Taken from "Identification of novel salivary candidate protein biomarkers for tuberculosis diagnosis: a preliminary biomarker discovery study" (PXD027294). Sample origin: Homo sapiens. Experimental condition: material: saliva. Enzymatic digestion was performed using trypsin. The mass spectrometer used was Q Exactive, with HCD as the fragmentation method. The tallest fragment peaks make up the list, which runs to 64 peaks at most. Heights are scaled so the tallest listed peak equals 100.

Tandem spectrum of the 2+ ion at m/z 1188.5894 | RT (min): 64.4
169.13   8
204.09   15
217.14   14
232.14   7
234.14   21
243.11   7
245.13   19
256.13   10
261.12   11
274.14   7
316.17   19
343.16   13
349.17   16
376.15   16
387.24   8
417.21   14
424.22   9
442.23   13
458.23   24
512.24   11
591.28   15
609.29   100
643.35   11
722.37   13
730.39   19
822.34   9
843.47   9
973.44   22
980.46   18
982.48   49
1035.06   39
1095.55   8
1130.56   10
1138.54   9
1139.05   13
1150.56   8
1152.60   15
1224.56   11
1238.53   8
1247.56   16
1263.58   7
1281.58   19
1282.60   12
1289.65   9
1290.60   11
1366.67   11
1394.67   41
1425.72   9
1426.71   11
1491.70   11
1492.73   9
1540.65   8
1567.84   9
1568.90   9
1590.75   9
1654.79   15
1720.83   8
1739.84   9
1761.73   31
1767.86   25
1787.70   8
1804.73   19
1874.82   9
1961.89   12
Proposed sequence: LMAVNQEVSDHGLPYLPYDSK (90%)
Modified residues: none
Chemical formula: C106H162N26O34S
Precursor error: +7.4 ppm
Intensity explained: 47%
Bonds covered: 11 of 20
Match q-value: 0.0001
Taxon: Homo sapiens
Precursor neutral mass: 2375.164 Da
Order taken from the database: L1-M2, V4-D10, P14-Y15, S20-K21
Peaks accounted for:
a2: 217.14
y2: 234.14
internal NQ: 243.11
b2: 245.13
internal PY: 261.12
b3: 316.17
y3: 349.17
internal PYD: 376.15
y4: 512.24
y5-H2O: 591.28
y5: 609.29
y6: 722.37
y8: 982.48
y10: 1152.60
b11: 1224.56
b12-H2O: 1263.58
b12: 1281.58
y11: 1289.65
a13: 1366.67
b13: 1394.67
b15: 1654.79
b16: 1767.86